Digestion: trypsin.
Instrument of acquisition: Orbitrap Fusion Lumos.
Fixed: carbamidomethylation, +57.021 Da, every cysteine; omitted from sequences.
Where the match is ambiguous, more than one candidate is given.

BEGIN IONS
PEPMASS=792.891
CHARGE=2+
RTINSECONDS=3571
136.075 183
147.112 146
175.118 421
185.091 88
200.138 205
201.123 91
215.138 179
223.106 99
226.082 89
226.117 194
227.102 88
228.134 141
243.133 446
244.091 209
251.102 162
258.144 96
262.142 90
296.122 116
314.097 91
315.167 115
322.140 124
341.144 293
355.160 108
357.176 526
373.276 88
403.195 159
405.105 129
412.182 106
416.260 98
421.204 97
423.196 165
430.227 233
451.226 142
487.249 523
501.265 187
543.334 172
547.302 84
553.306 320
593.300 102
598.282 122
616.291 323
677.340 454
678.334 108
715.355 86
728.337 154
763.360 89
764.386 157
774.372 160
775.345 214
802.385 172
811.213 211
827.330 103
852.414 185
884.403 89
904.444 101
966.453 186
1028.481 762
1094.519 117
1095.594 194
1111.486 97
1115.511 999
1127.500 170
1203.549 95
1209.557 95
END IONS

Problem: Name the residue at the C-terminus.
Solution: It is lysine (K).

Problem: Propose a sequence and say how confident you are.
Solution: IENISPESVEGPADK
Estimated confidence: 99%

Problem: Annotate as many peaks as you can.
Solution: 147.112 is y1, 262.142 is y2, 430.227 is y4, 487.249 is y5, 616.291 is y6, 715.355 is y7, 802.385 is y8, 1028.481 is y10, 1115.511 is y11, 243.133 is b2, 357.176 is b3, 315.167 is y3-H2O, 598.282 is y6-H2O, 852.414 is b8-H2O, 215.138 is a2, 226.117 is internal GPA, 341.144 is internal GPAD, 355.160 is internal EGPA